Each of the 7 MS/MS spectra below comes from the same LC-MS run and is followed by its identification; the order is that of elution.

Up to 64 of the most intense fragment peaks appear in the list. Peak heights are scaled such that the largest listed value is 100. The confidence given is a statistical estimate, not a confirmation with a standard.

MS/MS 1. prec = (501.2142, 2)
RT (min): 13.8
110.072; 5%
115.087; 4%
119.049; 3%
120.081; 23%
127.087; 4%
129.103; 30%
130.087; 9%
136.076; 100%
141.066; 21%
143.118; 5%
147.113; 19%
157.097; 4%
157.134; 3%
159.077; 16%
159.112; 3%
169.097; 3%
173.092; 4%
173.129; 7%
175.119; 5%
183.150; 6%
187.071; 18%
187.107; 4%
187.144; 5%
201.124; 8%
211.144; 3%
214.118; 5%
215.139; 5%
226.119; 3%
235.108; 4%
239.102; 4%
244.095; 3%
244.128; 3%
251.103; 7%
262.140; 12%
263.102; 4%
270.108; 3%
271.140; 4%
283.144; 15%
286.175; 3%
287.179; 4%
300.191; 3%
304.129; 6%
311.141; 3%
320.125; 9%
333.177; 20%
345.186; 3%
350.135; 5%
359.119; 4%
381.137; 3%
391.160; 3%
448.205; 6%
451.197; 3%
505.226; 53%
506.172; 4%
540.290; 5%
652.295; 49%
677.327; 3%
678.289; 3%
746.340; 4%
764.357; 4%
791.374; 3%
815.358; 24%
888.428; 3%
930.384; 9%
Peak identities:
| m/z | ion |
|---|---|
| 147.113 | y1 +K |
| 262.140 | y2 +D |
| 333.177 | y3 +A |
| 448.205 | y4 +D |
| 505.226 | y5 +G |
| 652.295 | y6 +F |
| 815.358 | y7 +Y |
| 930.384 | y8 +D |
| 187.071 | b2 +AD |
| 350.135 | b3 +Y |
| 129.103 | y1-H2O |
| 130.087 | y1-NH3 |
| 244.128 | y2-H2O |
| 159.077 | a2 |
| 244.095 | internal-GDA |
| 283.144 | internal-YF-CO |
| 311.141 | internal-YF |
| 320.125 | internal-FGD |
| 359.119 | internal-GDAD |
| 391.160 | internal-FGDA |
| 120.081 | immonium F |
| 136.076 | immonium Y |
Possible identities:
  ADYFGDADK (99%)
Calculated mass: 1000.4138 Da; Measured neutral mass: 1000.414 Da

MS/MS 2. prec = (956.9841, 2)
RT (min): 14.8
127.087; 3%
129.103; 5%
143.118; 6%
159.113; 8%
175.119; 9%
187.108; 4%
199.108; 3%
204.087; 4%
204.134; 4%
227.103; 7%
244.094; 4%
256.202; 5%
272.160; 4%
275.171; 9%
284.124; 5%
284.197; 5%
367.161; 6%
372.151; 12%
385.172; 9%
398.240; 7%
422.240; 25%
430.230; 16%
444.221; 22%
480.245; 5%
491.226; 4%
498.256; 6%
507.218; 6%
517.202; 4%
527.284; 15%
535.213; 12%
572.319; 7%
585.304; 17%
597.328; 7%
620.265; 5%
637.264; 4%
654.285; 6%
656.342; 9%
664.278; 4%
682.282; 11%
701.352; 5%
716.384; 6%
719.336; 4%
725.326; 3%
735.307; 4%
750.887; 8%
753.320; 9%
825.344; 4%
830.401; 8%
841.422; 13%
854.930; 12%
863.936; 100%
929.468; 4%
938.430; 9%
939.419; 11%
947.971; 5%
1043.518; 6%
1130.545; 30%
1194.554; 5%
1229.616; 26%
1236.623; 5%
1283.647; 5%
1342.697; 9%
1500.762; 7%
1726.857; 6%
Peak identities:
| m/z | ion |
|---|---|
| 175.119 | y1 +R |
| 444.221 | y4 +PGD |
| 572.319 | y5 +K |
| 701.352 | y6 +E |
| 830.401 | y7 +E |
| 929.468 | y8 +V |
| 1043.518 | y9 +N |
| 1130.545 | y10 +S |
| 1229.616 | y11 +V |
| 1342.697 | y12 +I |
| 1500.762 | y14 +GT |
| 750.887 | y14^2 |
| 1726.857 | y16 +PE |
| 863.936 | y16^2 |
| 187.108 | b2 +SV |
| 854.930 | y16-H2O^2 |
| 159.113 | a2 |
| 947.971 | p-H2O^2 |
| 199.108 | internal-PE-CO |
| 227.103 | internal-PE |
| 272.160 | internal-GTI |
| 284.124 | internal-PEG |
| 385.172 | internal-PEGT |
| 498.256 | internal-PEGTI |
| 597.328 | internal-PEGTIV |
Possible identities:
  SVPEGTIVSNVEEKPGDR (99%)
Calculated mass: 1911.9538 Da; Measured neutral mass: 1911.954 Da

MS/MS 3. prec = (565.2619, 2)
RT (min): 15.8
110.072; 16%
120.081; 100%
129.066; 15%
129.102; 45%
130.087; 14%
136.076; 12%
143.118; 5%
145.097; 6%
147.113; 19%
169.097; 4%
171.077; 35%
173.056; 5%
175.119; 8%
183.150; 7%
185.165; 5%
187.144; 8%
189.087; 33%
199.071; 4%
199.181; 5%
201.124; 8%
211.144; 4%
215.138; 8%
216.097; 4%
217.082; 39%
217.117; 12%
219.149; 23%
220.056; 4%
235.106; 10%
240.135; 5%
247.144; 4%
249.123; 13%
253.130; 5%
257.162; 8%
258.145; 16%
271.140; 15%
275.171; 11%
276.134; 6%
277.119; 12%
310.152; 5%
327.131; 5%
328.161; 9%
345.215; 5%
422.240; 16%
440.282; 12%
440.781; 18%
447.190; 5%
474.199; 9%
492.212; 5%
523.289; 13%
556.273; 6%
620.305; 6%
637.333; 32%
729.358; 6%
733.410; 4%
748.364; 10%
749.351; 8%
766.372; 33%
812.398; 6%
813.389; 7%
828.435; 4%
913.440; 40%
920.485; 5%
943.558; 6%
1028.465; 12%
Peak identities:
| m/z | ion |
|---|---|
| 147.113 | y1 +K |
| 275.171 | y2 +Q |
| 422.240 | y3 +F |
| 523.289 | y4 +T |
| 637.333 | y5 +N |
| 766.372 | y6 +E |
| 913.440 | y7 +F |
| 1028.465 | y8 +D |
| 217.082 | b2 +TD |
| 129.102 | y1-H2O |
| 130.087 | y1-NH3 |
| 257.162 | y2-H2O |
| 258.145 | y2-NH3 |
| 620.305 | y5-NH3 |
| 748.364 | y6-H2O |
| 749.351 | y6-NH3 |
| 199.071 | b2-H2O |
| 189.087 | a2 |
| 216.097 | internal-NT |
| 249.123 | internal-TF |
| 276.134 | internal-FQ |
| 277.119 | internal-FE |
| 492.212 | internal-FENT |
| 120.081 | immonium F |
Possible identities:
  TDFENTFQK (99%)
Calculated mass: 1128.5088 Da; Measured neutral mass: 1128.509 Da

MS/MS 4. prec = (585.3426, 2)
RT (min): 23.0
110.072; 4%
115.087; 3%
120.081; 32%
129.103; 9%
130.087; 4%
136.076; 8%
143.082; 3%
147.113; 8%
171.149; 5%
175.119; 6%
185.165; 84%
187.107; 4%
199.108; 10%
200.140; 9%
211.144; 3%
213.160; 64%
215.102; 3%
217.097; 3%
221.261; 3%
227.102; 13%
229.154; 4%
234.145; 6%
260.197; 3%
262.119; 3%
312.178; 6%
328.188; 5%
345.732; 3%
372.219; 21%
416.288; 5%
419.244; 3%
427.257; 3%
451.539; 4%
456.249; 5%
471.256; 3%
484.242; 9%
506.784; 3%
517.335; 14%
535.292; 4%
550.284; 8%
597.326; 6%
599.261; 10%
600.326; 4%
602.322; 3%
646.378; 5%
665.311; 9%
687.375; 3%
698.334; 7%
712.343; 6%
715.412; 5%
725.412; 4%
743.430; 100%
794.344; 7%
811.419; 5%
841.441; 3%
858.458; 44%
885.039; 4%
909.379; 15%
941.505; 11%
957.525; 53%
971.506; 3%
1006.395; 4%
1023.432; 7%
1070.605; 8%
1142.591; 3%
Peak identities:
| m/z | ion |
|---|---|
| 147.113 | y1 +K |
| 260.197 | y2 +L |
| 416.288 | y4 +GV |
| 517.335 | y5 +T |
| 646.378 | y6 +E |
| 743.430 | y7 +P |
| 372.219 | y7^2 |
| 858.458 | y8 +D |
| 957.525 | y9 +V |
| 1070.605 | y10 +L |
| 213.160 | b2 +VL |
| 427.257 | b4 +VD |
| 811.419 | b8 |
| 129.103 | y1-H2O |
| 130.087 | y1-NH3 |
| 185.165 | a2 |
| 187.107 | internal-VD-CO |
| 199.108 | internal-PE-CO |
| 215.102 | internal-VD |
| 227.102 | internal-PE |
| 328.188 | internal-LVD |
| 484.242 | internal-PETGV |
| 597.326 | internal-PETGVL |
Possible identities:
  VLVDPETGVLK (99%)
Calculated mass: 1168.6703 Da; Measured neutral mass: 1168.671 Da

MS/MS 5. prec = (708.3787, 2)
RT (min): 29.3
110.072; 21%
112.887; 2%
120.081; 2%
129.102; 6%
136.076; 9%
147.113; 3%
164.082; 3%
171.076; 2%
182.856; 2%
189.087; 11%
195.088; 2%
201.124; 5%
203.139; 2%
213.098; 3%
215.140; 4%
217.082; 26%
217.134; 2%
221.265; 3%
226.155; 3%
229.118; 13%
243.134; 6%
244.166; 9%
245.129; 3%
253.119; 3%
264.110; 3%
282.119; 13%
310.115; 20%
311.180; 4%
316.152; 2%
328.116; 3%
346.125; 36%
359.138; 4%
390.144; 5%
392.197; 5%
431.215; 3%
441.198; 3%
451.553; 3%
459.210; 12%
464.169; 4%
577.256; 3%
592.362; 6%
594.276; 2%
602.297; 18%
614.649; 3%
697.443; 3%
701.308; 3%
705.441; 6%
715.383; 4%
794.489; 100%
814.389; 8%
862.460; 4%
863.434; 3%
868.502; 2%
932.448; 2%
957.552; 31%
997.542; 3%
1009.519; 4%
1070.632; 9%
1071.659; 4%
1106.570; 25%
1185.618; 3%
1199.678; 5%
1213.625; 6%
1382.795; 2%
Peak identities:
| m/z | ion |
|---|---|
| 203.139 | y2 +IA |
| 794.489 | y8 |
| 957.552 | y9 +Y |
| 1070.632 | y10 +L |
| 1199.678 | y11 +E |
| 217.082 | b2 +SE |
| 346.125 | b3 +E |
| 459.210 | b4 +L |
| 932.448 | b8 |
| 1213.625 | b11 +PLA |
| 328.116 | b3-H2O |
| 441.198 | b4-H2O |
| 701.308 | b6-H2O |
| 189.087 | a2 |
| 431.215 | a4 |
| 215.140 | internal-EL-CO |
| 243.134 | internal-EL |
| 311.180 | internal-PGR |
| 136.076 | immonium Y |
Possible identities:
  SEELYPGRPLAIA (99%)
Calculated mass: 1414.7456 Da; Measured neutral mass: 1414.743 Da

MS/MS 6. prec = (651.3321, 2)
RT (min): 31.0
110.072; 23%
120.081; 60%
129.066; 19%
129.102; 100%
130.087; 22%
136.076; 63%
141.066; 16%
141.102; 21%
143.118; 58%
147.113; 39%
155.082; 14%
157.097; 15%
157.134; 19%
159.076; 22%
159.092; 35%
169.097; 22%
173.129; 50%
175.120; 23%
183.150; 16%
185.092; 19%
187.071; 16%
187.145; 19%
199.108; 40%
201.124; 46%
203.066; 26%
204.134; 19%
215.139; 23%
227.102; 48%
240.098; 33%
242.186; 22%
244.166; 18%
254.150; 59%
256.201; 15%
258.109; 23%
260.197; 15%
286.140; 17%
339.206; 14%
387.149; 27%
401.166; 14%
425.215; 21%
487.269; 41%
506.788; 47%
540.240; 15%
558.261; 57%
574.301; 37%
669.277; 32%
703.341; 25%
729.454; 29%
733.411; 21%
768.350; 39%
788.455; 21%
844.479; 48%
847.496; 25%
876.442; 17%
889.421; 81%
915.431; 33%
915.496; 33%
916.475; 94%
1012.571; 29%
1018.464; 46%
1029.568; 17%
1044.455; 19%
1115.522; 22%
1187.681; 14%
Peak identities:
| m/z | ion |
|---|---|
| 147.113 | y1 +K |
| 260.197 | y2 +L |
| 729.454 | y7 |
| 844.479 | y8 +D |
| 1012.571 | y10 +PA |
| 506.788 | y10^2 |
| 203.066 | b2 +SD |
| 387.149 | b4 +SP |
| 129.102 | y1-H2O |
| 130.087 | y1-NH3 |
| 242.186 | y2-H2O |
Possible identities:
  SDSPADGLDLALK (90%)
Calculated mass: 1300.6511 Da; Measured neutral mass: 1300.650 Da

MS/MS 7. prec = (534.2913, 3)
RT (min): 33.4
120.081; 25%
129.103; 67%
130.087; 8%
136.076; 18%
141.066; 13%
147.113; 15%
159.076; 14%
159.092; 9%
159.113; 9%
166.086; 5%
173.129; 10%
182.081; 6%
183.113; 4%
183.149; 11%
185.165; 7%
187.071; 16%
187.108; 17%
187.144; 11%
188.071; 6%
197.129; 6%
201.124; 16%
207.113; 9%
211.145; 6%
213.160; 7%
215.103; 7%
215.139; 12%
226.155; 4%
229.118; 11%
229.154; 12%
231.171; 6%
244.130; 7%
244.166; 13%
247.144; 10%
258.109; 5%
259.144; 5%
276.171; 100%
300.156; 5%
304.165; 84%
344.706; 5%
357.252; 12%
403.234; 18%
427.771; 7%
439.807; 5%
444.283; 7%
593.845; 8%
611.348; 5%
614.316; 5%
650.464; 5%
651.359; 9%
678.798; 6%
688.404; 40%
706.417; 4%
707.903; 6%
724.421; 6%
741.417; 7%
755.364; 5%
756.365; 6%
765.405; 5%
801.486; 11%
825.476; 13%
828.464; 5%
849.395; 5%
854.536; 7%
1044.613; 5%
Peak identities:
| m/z | ion |
|---|---|
| 147.113 | y1 +K |
| 357.252 | y3 +PI |
| 444.283 | y4 +S |
| 688.404 | y6 +PF |
| 344.706 | y6^2 |
| 801.486 | y7 +L |
| 1044.613 | y9 +DK |
| 593.845 | y11^2 +AA |
| 651.359 | y12^2 +D |
| 707.903 | y13^2 +L |
| 187.071 | b2 +AD |
| 300.156 | b3 +L |
| 129.103 | y1-H2O |
| 130.087 | y1-NH3 |
| 159.076 | a2 |
| 258.109 | internal-DAA |
| 120.081 | immonium F |
Possible identities:
  ADLDAADKLPFSPIK (95%)
Calculated mass: 1599.8508 Da; Measured neutral mass: 1599.852 Da

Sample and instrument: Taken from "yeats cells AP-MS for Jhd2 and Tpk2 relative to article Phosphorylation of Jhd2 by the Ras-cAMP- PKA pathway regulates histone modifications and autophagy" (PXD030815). In terms of species, the sample is from Saccharomyces cerevisiae. The study asks how glucose availability, via the Ras-cAMP-PKA pathway, regulates histone H3K4 trimethylation through phosphorylation of the demethylase Jhd2 by the PKA subunit Tpk2. Affinity purification-mass spectrometry of tagged Jhd2 and Tpk2 from yeast was used to find interacting proteins and to map Jhd2 phosphorylation sites (S321, S340). Recorded for this sample: material: affinity-purified protein complexes from cell lysate; medium: YPD rich medium; time: grown to OD600 1.0; extract: anti-FLAG or IgG bead affinity purification, on-bead trypsin digest. Digestion was done with trypsin. The instrument was Q Exactive HF, and the fragmentation method was HCD.